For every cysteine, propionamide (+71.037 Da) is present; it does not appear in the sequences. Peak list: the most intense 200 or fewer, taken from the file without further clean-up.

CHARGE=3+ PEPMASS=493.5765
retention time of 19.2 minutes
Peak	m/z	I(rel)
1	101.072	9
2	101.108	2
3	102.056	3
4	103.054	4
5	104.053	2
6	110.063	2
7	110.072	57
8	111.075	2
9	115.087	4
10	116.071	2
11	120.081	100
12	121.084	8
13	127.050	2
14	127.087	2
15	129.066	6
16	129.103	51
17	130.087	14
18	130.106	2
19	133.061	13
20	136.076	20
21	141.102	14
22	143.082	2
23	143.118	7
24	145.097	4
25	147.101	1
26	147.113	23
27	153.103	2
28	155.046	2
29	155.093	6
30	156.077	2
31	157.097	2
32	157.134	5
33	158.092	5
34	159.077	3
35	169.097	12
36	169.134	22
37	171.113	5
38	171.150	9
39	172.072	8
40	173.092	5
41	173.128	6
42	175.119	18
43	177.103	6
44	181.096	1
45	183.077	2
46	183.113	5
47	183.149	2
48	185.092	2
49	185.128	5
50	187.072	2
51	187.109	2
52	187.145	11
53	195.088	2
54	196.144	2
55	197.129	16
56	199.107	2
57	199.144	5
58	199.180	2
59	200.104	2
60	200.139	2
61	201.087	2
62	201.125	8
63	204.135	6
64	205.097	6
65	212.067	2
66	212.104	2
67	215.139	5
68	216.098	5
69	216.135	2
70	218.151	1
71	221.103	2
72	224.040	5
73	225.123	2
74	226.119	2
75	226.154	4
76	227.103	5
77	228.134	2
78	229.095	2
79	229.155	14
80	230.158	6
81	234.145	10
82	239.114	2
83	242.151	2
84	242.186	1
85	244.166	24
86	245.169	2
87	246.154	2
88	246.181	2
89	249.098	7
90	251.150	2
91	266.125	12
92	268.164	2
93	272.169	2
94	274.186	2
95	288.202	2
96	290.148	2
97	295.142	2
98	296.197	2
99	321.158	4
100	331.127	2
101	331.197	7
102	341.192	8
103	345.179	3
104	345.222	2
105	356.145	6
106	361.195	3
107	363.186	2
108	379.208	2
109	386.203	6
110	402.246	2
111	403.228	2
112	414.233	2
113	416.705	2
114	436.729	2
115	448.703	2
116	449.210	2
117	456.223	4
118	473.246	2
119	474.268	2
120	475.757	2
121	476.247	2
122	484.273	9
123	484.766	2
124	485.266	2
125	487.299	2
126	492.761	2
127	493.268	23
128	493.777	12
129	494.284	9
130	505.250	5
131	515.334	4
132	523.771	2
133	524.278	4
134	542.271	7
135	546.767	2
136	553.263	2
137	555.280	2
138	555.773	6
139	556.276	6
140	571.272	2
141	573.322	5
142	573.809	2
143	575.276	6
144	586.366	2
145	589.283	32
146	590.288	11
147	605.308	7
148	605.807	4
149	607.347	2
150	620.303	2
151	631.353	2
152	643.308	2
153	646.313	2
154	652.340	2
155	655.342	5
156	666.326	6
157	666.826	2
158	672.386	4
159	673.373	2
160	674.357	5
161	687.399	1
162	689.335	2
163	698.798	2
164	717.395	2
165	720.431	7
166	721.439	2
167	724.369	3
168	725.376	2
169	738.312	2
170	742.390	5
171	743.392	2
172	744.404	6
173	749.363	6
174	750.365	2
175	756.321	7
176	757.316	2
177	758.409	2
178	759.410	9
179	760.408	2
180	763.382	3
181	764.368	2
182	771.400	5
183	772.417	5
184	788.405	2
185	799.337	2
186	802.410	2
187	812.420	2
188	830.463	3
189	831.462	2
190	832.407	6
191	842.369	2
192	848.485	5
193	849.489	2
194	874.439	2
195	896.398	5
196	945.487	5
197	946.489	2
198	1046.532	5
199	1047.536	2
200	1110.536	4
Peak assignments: 147.113 y1 +K; 234.145 y2 +S; 363.186 y3 +E; 589.283 y5 +PE; 295.142 y5²⁺; 830.463 y7 +LK; 945.487 y8 +D; 473.246 y8²⁺; 1046.532 y9 +T; 523.771 y9²⁺; 666.326 y12²⁺ +GNN; 205.097 b2 +FG; 129.103 y1-H2O; 130.087 y1-NH3; 216.135 y2-H2O; 345.179 y3-H2O; 173.092 y3-H2O²⁺; 571.272 y5-H2O; 177.103 a2; 331.127 internal NTD; 356.145 internal PEE; 101.108 Imm-K; 102.056 Imm-E; 120.081 Imm-F; 121.084 Imm-F isotope; 130.106 y1-H2O isotope; 590.288 y5 isotope; 666.826 y12²⁺ isotope; 831.462 y7 isotope; 946.489 y8 isotope; 1047.536 y9 isotope
Best match: FGNNTDLKPEESK (99%)
Molecular formula: C63H99N17O24
Monoisotopic mass: 1477.7049 Da
Precursor error: +1.9 ppm
Backbone bonds with an ion: 9 of 12
Observed mass: 1477.708 Da

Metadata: Cleaved with trypsin. Spectra from Q Exactive.